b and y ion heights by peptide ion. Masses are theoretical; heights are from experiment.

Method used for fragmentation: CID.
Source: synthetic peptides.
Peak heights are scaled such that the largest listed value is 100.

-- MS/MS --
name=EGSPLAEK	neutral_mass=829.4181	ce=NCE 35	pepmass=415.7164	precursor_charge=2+
m/z	rel. int. (%)	Annotation
147.113	23.0	y(1)
187.071	30.5	b(2)
274.103	5.0	b(3)
276.155	93.7	y(2)
279.168	56.8	y(5)++
322.684	21.8	y(6)++
347.193	100.0	y(3)
351.195	8.4	y(7)++
371.156	7.8	b(4)
460.277	21.9	y(4)
484.240	5.7	b(5)
555.277	4.7	b(6)
557.329	32.7	y(5)
644.361	6.5	y(6)
684.320	12.5	b(7)
701.383	8.3	y(7)

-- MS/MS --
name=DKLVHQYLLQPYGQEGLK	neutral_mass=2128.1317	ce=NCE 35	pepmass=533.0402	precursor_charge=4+
m/z	rel. int. (%)	Annotation
159.113	0.3	y(3)++
179.110	0.1	b(3)++
198.452	0.3	b(5)+++
223.634	0.1	y(4)++
228.644	1.7	b(4)++
241.138	0.1	b(6)+++
244.129	2.1	b(2)
260.197	1.8	y(2)
287.663	1.0	y(5)++
295.492	0.9	b(7)+++
297.174	0.8	b(5)++
316.174	4.2	y(6)++
317.218	2.1	y(3)
333.187	2.0	b(8)+++
357.213	0.7	b(3)
361.203	1.4	b(6)++
370.882	5.9	b(9)+++
397.706	1.1	y(7)++
413.568	48.3	b(10)+++
442.735	2.1	b(7)++
445.919	8.3	b(11)+++
446.232	100.0	y(8)++
446.261	100.0	y(4)
456.282	1.6	b(4)
499.277	21.7	b(8)++
500.273	29.1	b(12)+++
510.261	4.9	y(9)++
519.280	17.6	b(13)+++
555.819	56.9	b(9)++
566.803	2.9	y(10)++
574.320	4.1	y(5)
591.649	1.5	y(15)+++
593.341	3.0	b(5)
619.848	98.5	b(10)++
623.346	4.3	y(11)++
629.344	2.2	y(16)+++
631.341	58.9	y(6)
668.375	25.0	b(11)++
704.877	2.8	y(12)++
721.399	4.0	b(6)
749.906	6.1	b(12)++
778.417	1.9	b(13)++
794.404	6.1	y(7)
837.436	1.9	y(14)++
842.446	1.0	b(14)++
884.462	0.4	b(7)
886.970	0.1	y(15)++
891.457	38.3	y(8)
935.478	1.4	b(16)++
943.512	0.3	y(16)++
997.547	0.5	b(8)
1007.560	0.3	y(17)++
1019.516	0.1	y(9)
1110.631	0.3	b(9)

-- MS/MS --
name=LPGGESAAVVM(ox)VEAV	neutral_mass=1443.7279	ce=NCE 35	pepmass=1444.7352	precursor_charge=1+
m/z	rel. int. (%)	Annotation
454.230	1.1	b(5)
541.262	4.3	b(6)
564.270	0.9	y(5)
612.299	1.2	b(7)
663.338	2.8	y(6)
683.336	13.7	b(8)
782.404	43.4	b(9)
833.444	5.3	y(8)
881.473	55.4	b(10)
904.481	1.8	y(9)
991.513	2.6	y(10)
1028.508	36.1	b(11)
1120.555	0.8	y(11)
1127.577	84.4	b(12)
1177.577	1.1	y(12)
1234.598	19.2	y(13)
1256.619	78.8	b(13)
1327.656	100.0	b(14)
1331.651	15.6	y(14)

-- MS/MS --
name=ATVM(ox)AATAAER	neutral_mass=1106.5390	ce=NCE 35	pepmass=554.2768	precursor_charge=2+
m/z	rel. int. (%)	Annotation
173.092	2.1	b(2)
175.119	7.3	y(1)
272.160	3.3	b(3)
304.162	20.3	y(2)
309.664	0.5	y(6)++
345.182	0.2	y(7)++
375.199	47.1	y(3)
419.196	51.6	b(4)
446.236	45.5	y(4)
468.234	2.1	y(9)++
490.233	25.0	b(5)
518.758	5.7	y(10)++
547.283	77.8	y(5)
561.270	14.0	b(6)
618.321	84.4	y(6)
662.318	12.8	b(7)
689.358	100.0	y(7)
733.355	15.0	b(8)
804.392	9.2	b(9)
836.393	82.3	y(8)
933.435	8.3	b(10)
935.461	12.2	y(9)
1036.509	0.1	y(10)

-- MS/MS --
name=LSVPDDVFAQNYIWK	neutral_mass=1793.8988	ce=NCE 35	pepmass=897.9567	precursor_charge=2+
m/z	rel. int. (%)	Annotation
300.192	0.2	b(3)
333.192	3.1	y(2)
397.245	0.1	b(4)
446.276	1.8	y(3)
512.271	0.5	b(5)
609.340	2.9	y(4)
627.298	1.0	b(6)
642.325	0.1	y(10)++
699.838	0.1	y(11)++
723.382	3.2	y(5)
726.367	1.3	b(7)
748.364	100.0	y(12)++
797.899	17.4	y(13)++
841.415	0.4	y(14)++
851.441	4.3	y(6)
873.435	0.9	b(8)
922.478	7.7	y(7)
944.472	0.3	b(9)
1069.547	14.4	y(8)
1072.531	0.8	b(10)
1168.615	3.4	y(9)
1186.574	0.8	b(11)
1283.642	1.9	y(10)
1349.637	1.5	b(12)
1398.669	0.9	y(11)
1462.721	1.8	b(13)
1495.722	9.1	y(12)
1594.790	0.1	y(13)
1648.801	0.7	b(14)
1681.822	0.1	y(14)

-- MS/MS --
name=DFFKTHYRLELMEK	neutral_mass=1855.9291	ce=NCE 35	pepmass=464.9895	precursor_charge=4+
m/z	rel. int. (%)	Annotation
147.113	1.0	y(1)
204.102	0.1	y(3)++
259.462	0.1	b(6)+++
263.103	2.7	b(2)
276.155	1.5	y(2)
306.841	0.1	y(7)+++
320.160	0.2	b(5)++
325.165	0.1	y(5)++
361.195	0.1	y(8)+++
365.851	4.6	b(8)+++
388.690	0.8	b(6)++
403.545	0.1	b(9)+++
406.882	2.1	y(9)+++
407.196	2.1	y(3)
410.171	0.3	b(3)
440.564	2.4	y(10)+++
446.559	9.9	b(10)+++
459.758	0.1	y(7)++
470.222	0.2	b(7)++
483.262	3.7	y(11)+++
484.254	1.6	b(11)+++
520.280	1.0	y(4)
527.934	0.6	b(12)+++
532.285	100.0	y(12)+++
541.289	6.9	y(8)++
548.272	0.2	b(8)++
609.819	2.9	y(9)++
639.314	0.3	b(5)
649.323	0.2	y(5)
660.342	12.5	y(10)++
669.336	1.1	b(10)++
725.878	6.1	b(11)++
762.407	0.2	y(6)
776.373	0.1	b(6)
791.398	3.8	b(12)++
797.924	0.2	y(12)++
855.919	0.1	b(13)++
918.508	0.1	y(7)
1081.571	0.1	y(8)
1319.678	0.1	y(10)

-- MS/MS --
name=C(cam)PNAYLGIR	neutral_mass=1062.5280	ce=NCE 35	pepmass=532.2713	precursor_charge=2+
m/z	rel. int. (%)	Annotation
175.119	21.1	y(1)
258.091	25.0	b(2)
288.203	11.9	y(2)
311.190	2.2	y(5)++
345.224	72.4	y(3)
372.134	26.5	b(3)
403.730	11.0	y(7)++
443.171	40.3	b(4)
452.256	47.4	y(8)++
458.309	83.3	y(4)
606.234	12.8	b(5)
621.372	100.0	y(5)
692.409	47.2	y(6)
719.318	16.0	b(6)
776.340	12.6	b(7)
806.452	84.1	y(7)
889.424	12.8	b(8)
903.505	9.7	y(8)

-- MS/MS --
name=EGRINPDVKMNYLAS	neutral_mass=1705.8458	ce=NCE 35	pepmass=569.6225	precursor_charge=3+
m/z	rel. int. (%)	Annotation
172.090	0.1	b(3)++
177.087	3.9	y(2)
187.071	0.2	b(2)
290.171	1.0	y(3)
334.180	0.2	b(6)++
343.172	0.9	b(3)
391.693	2.5	b(7)++
441.227	5.0	b(8)++
453.234	2.6	y(4)
456.257	2.6	b(4)
463.244	1.8	y(8)++
505.275	6.8	b(9)++
520.758	1.7	y(9)++
569.284	0.1	y(10)++
570.299	0.8	b(5)
626.306	0.4	y(11)++
627.817	5.1	b(11)++
667.352	1.0	b(6)
698.318	1.3	y(6)
709.348	23.9	b(12)++
765.890	100.0	b(13)++
782.379	6.5	b(7)
789.409	0.8	y(14)++
801.409	54.8	b(14)++
826.413	2.9	y(7)
881.448	6.4	b(8)
925.481	3.1	y(8)
1009.543	0.2	b(9)
1040.508	0.9	y(9)
1140.583	0.1	b(10)
1254.626	0.1	b(11)

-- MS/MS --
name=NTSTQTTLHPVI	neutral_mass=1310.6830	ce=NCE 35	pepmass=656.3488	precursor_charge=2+
m/z	rel. int. (%)	Annotation
216.098	26.4	b(2)
231.170	1.3	y(2)
303.130	4.3	b(3)
328.223	45.4	y(3)
340.211	0.9	y(6)++
404.178	5.3	b(4)
454.764	2.6	y(8)++
465.282	57.8	y(4)
492.741	2.0	b(9)++
505.287	3.3	y(9)++
532.236	17.7	b(5)
541.267	4.2	b(10)++
548.803	8.0	y(10)++
578.366	29.1	y(5)
590.801	99.5	b(11)++
599.327	26.2	y(11)++
633.284	29.1	b(6)
679.414	58.0	y(6)
734.332	7.7	b(7)
780.461	65.5	y(7)
847.416	22.9	b(8)
908.520	42.7	y(8)
984.474	89.4	b(9)
1009.568	50.8	y(9)
1081.527	1.2	b(10)
1096.600	100.0	y(10)
1180.596	2.8	b(11)
1197.647	0.6	y(11)

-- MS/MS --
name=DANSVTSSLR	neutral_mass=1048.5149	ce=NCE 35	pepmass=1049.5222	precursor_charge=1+
m/z	rel. int. (%)	Annotation
301.114	0.1	b(3)
375.235	1.1	y(3)
388.146	0.6	b(4)
462.267	1.2	y(4)
487.215	0.5	b(5)
563.315	1.8	y(5)
588.262	0.8	b(6)
662.383	2.0	y(6)
675.294	0.3	b(7)
749.415	2.4	y(7)
762.326	0.5	b(8)
863.458	1.4	y(8)
875.411	0.3	b(9)
934.495	100.0	y(9)

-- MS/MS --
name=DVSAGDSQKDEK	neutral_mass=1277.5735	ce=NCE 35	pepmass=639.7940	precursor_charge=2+
m/z	rel. int. (%)	Annotation
215.103	11.0	b(2)
276.155	24.6	y(2)
302.135	10.1	b(3)
373.172	5.8	b(4)
391.182	15.9	y(3)
453.712	7.9	y(8)++
489.230	5.8	y(9)++
502.220	23.3	b(10)++
519.277	5.6	y(4)
532.746	100.0	y(10)++
545.220	4.9	b(6)
647.336	7.2	y(5)
734.368	23.0	y(6)
760.311	4.1	b(8)
849.395	6.7	y(7)
888.406	5.0	b(9)
906.416	45.7	y(8)
977.453	19.7	y(9)
1003.433	86.7	b(10)
1064.485	29.1	y(10)
1132.475	3.1	b(11)